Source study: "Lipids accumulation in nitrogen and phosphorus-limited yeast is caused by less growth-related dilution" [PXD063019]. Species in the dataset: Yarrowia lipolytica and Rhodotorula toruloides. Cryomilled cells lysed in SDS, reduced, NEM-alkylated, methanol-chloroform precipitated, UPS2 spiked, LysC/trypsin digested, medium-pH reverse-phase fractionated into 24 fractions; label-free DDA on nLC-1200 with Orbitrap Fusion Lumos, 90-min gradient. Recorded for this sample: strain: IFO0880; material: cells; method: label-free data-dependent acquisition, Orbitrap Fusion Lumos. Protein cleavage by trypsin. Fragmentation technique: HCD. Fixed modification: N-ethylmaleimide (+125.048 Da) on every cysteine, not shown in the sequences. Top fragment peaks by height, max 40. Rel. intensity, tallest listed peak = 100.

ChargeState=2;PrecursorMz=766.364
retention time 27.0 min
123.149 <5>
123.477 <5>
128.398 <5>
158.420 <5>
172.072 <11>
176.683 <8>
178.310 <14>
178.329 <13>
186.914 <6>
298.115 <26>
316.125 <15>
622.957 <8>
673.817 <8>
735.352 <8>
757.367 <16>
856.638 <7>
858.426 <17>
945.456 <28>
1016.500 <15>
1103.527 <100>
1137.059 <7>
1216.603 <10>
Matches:
#1 NGGSISASTTSASYTK 90%
Modifications: none; Chemical formula: C62H102N18O27; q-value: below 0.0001; Observed mass: 1530.713 Da
Assigned peaks:
* 172.072 = b2
* 298.115 = b4-18
* 316.125 = b4
* 757.367 = y7
* 858.426 = y8
* 945.456 = y9
* 1016.500 = y10
* 1103.527 = y11
* 1216.603 = y12